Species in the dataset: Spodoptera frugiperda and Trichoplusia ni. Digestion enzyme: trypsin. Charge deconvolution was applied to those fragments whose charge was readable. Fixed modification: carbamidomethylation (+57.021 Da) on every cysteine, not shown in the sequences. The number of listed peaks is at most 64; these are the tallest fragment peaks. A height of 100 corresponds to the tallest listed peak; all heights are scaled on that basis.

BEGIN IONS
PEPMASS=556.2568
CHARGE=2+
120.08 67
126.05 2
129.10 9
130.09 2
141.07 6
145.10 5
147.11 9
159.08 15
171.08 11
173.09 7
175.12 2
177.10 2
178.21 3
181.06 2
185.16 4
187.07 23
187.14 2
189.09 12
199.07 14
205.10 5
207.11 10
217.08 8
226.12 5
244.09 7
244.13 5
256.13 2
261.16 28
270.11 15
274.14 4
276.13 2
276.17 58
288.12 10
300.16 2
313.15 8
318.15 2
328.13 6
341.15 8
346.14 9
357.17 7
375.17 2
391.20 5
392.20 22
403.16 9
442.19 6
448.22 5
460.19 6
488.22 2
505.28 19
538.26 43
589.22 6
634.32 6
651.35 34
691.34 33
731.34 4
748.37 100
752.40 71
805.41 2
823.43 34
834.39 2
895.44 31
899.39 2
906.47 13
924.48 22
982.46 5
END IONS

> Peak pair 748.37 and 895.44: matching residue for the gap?
Peak-to-peak difference 147.07; matches phenylalanine (F), residue mass 147.07.

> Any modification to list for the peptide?
None.

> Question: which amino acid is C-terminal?
Lysine (K)

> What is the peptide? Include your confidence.
* ESFGGELMNK [99%]

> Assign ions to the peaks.
120.08 -> immonium F; 129.10 -> y1-H2O; 130.09 -> y1-NH3; 147.11 -> y1; 159.08 -> int(GE-CO); 177.10 -> int(FG-CO); 187.07 -> int(GE); 189.09 -> a2; 199.07 -> b2-H2O; 205.10 -> int(FG); 217.08 -> b2; 244.09 -> int(GGE); 244.13 -> y2-NH3; 261.16 -> y2; 346.14 -> b3-H2O; 357.17 -> int(GGEL); 375.17 -> y3-NH3; 392.20 -> y3; 403.16 -> b4-H2O; 448.22 -> y8^2; 460.19 -> b5-H2O; 488.22 -> int(ELMN); 505.28 -> y4; 589.22 -> b6-H2O; 634.32 -> y5; 691.34 -> y6; 731.34 -> y7-NH3; 748.37 -> y7; 895.44 -> y8; 982.46 -> y9

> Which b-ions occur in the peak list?
b2.

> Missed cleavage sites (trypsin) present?
No missed sites.

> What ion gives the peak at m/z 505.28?
Assignment for m/z 505.28: y4, i.e. the last 4 residues (LMNK), charge 1+.